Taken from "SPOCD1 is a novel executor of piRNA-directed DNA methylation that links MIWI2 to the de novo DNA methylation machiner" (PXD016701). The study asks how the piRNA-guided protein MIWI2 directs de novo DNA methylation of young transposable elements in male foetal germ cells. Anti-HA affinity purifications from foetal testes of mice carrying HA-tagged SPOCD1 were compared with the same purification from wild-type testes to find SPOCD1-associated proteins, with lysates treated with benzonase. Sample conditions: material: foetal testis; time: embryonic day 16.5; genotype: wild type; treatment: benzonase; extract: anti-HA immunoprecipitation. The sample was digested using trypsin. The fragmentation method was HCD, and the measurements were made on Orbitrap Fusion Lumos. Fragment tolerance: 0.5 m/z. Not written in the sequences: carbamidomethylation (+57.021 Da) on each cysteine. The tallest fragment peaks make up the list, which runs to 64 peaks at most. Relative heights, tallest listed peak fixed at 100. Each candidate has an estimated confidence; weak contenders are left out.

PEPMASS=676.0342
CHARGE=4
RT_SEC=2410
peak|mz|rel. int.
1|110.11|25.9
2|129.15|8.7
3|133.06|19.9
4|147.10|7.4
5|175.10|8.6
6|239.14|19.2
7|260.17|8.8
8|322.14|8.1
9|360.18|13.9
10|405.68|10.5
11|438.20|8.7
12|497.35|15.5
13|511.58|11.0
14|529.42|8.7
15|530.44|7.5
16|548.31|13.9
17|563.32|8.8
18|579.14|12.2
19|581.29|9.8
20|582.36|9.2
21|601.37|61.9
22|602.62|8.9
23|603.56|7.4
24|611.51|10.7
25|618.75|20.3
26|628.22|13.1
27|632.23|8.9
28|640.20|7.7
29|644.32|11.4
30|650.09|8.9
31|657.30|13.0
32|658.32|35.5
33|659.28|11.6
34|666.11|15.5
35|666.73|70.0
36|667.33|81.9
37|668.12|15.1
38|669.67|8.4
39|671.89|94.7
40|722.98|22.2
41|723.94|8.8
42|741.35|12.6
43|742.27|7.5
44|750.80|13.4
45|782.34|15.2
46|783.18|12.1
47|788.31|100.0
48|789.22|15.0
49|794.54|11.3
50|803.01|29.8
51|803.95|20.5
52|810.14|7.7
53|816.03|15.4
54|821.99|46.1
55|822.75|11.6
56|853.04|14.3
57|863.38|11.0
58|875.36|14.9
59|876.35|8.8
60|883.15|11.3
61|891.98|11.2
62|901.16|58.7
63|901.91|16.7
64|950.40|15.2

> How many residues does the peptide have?
Length: 23 residues.

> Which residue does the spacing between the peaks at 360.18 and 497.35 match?
The step is 137.17; histidine (H) has residue mass 137.06 and matches it.

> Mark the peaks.
175.10	y1
360.18	y3
497.35	y4
628.22	y5
788.31	y6
875.36	y7
438.20	y7(2+)
722.98	y12(2+)
803.01	y13(2+)
901.16	y15(2+)
821.99	y21(3+)
239.14	b2
581.29	b6
741.35	b7
750.80	b13(2+)
322.14	b3-H2O
601.37	y10(2+) or y15(3+)
671.89	precursor-H2O(4+)
110.11	H immonium
742.27	b7+i
789.22	y6+i
876.35	y7+i

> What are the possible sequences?
HTTPGSCCPVCKDPTQSCMHQGR
Probability correct: 99%